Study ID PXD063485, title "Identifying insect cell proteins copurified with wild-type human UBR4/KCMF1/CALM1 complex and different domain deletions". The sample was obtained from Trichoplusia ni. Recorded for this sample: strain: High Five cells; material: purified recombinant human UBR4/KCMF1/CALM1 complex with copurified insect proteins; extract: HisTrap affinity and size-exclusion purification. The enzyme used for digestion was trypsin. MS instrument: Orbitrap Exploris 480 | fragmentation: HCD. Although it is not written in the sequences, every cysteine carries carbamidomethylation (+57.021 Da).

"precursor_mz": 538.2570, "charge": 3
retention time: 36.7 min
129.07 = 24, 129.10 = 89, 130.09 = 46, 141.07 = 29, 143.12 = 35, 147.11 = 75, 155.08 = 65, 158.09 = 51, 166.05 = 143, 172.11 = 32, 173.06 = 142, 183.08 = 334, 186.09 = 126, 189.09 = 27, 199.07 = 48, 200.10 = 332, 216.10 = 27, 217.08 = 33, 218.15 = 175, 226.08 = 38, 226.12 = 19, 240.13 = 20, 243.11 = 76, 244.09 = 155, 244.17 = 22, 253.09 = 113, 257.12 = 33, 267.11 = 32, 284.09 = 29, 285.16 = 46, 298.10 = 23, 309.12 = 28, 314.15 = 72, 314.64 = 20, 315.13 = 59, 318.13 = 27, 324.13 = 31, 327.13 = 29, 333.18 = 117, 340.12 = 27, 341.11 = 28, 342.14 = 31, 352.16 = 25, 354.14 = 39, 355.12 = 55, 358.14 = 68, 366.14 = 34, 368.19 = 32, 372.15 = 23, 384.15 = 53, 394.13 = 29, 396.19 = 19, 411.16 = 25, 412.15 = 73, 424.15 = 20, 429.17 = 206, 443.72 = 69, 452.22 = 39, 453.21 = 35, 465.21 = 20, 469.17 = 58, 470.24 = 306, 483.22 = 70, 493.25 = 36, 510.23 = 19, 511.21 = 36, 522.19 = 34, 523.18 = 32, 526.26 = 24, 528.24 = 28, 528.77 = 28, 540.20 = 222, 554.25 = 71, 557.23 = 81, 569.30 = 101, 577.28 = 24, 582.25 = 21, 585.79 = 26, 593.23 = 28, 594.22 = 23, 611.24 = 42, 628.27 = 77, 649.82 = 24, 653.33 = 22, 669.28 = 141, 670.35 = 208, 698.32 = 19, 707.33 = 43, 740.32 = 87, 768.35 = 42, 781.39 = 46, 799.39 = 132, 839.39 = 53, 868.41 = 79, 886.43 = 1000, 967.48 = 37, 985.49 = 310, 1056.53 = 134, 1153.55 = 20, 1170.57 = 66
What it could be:
1. AQDGANAVSETVHDAK - 0.99
Calculated mass: 1611.7489 Da
Mass error: +0.2 ppm
Cleavages seen: 14 of 15
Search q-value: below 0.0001
Protein match: Ankyrin-1-like isoform X1 (LOC113497879, A0A7E5VYS0)
Residues: 1810-1825
Measured neutral mass: 1611.749 Da
Ion assignments: int(GA) = 129.07, y1-H2O = 129.10, y1-NH3 = 130.09, y1 = 147.11, int(AN-CO) = 158.09, a2 = 172.11, int(DG) = 173.06, b2-NH3 = 183.08, int(AN) = 186.09, int(SE-CO) = 189.09, int(SE-H2O) = 199.07, b2 = 200.10, int(QD-CO) = 216.10, int(SE) = 217.08, y2 = 218.15, int(GAN) = 243.11, int(QD) = 244.09, int(HD) = 253.09, int(ANA) = 257.12, y5^2 = 285.16, b3-NH3 = 298.10, int(GANA) = 314.15, b3 = 315.13, int(SET) = 318.13, int(HDA) = 324.13, y3 = 333.18, int(VHD) = 352.16, b4-H2O = 354.14, b4-NH3 = 355.12, int(DGAN) = 358.14, b4 = 372.15, y8^2 = 443.72, y4-H2O = 452.22, y4-NH3 = 453.21, y4 = 470.24, y9^2 = 493.25, y10^2 = 528.77, b6-NH3 = 540.20, b6 = 557.23, y5 = 569.30, y11-NH3^2 = 577.28, y11^2 = 585.79, b7-NH3 = 611.24, b7 = 628.27, y13^2 = 649.82, y6-NH3 = 653.33, y6 = 670.35, y14^2 = 707.33, y7-H2O = 781.39, y7 = 799.39, y8-H2O = 868.41, y8 = 886.43, y9-H2O = 967.48, y9 = 985.49, y10 = 1056.53, y11-NH3 = 1153.55, y11 = 1170.57